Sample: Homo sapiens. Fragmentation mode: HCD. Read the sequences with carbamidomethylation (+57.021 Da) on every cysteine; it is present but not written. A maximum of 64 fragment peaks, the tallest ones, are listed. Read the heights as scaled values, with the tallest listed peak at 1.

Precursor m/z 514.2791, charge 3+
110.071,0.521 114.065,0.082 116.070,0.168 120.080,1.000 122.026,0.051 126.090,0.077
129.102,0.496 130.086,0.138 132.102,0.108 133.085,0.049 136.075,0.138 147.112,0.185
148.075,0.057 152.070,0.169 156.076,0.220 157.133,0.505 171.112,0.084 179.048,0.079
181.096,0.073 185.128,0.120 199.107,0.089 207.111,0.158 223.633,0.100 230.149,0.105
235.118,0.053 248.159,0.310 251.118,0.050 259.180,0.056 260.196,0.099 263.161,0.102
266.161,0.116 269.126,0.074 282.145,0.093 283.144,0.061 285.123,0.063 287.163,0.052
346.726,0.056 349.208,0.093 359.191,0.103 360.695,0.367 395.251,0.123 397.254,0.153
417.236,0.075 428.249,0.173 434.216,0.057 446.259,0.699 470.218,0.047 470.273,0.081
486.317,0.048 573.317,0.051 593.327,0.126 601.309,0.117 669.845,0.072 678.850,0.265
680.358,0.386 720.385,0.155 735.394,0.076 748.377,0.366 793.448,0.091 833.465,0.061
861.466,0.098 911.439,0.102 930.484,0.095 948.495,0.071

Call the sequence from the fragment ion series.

The neutral mass of the precursor (m/z 514.2791, 3+) is 1539.815 Da.

y series | from C-terminus | start H2O + H+ (19.018):
y1 147.112: +128.094 = K
y2 248.159: +101.047 = T
y3 349.208: +101.049 = T
y4 446.259: +97.051 = P
y5 593.327: +147.068 = F
y6 680.358: +87.031 = S
y7 793.448: +113.090 = L/I
Step from the final y ion to the whole peptide (MH+): 747.37 = a stretch that the mass alone does not identify

b ions, from the N-terminus, starting at a proton (1.007):
b2 185.128: +184.121 = maybe A + L/I; order not shown
b4 470.273: +285.145 = maybe E + R, or V + W; order not shown
b5 601.309: +131.036 = M
b6 748.377: +147.068 = F
b7 861.466: +113.089 = L/I
b8 948.495: +87.029 = S

Combined: [184.121][285.145]MFLSFPTTK. These steps give only the mass of each gap. L is written for L/I.

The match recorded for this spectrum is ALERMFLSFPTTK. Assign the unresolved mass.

184.121: AL, 184.121 by calculation
285.145: ER, 285.144 by calculation
Whole peptide: calculated 1539.812 Da, measured 1539.815.

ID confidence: 0.99
Identified fragments:
116.070: y2-17^2+
120.080: imm F
129.102: y1-18
130.086: y1-17
147.112: y1
157.133: a2
171.112: int. PT-28
181.096: int. PT-18
185.128: b2
199.107: int. PT
223.633: y4^2+
230.149: y2-18
248.159: y2
349.208: y3
428.249: y4-18
446.259: y4
470.273: b4
573.317: a5
593.327: y5
601.309: b5
669.845: y11-18^2+
678.850: y11^2+
680.358: y6
720.385: a6
735.394: y12^2+
748.377: b6
793.448: y7
833.465: a7
861.466: b7
930.484: b8-18
948.495: b8